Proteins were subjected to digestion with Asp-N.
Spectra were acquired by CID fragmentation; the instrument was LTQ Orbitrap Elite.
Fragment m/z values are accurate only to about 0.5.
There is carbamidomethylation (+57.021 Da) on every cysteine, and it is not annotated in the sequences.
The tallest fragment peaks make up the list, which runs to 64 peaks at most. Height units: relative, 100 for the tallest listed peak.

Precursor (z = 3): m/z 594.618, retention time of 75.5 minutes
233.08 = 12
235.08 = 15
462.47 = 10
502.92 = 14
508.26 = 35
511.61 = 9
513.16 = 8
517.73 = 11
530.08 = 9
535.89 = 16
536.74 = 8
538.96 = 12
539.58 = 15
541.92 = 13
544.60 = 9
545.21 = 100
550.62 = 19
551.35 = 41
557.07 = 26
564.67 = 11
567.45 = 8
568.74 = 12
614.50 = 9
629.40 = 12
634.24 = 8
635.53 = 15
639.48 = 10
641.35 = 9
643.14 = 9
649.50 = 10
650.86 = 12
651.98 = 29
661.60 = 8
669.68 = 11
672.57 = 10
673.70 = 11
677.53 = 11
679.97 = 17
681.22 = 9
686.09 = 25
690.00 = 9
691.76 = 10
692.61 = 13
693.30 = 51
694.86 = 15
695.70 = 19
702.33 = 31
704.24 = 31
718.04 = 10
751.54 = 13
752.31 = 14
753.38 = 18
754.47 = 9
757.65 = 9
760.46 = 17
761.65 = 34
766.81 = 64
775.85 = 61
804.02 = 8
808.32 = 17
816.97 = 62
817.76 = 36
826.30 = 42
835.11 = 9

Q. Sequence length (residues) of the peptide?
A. The peptide is 14 residues long.

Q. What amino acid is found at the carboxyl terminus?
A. That is leucine or isoleucine (L/I).

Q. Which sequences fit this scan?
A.
* DFLHTFHHEHTFTI - 0.99

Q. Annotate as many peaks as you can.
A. y_2 233.08; a_2 235.08; b_4 513.16; b_13(3+) 551.35; y_10(2+) 635.53; y_11(2+) 704.24; y_12(2+) 760.46; b_12(2+) 775.85; b_13-H2O(2+) 816.97; b_13(2+) 826.30

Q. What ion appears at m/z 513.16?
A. m/z 513.16 is labelled b_4, which refers to the first 4 residues (DFLH), charge 1+.

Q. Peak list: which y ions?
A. y2, y10, y11 and y12.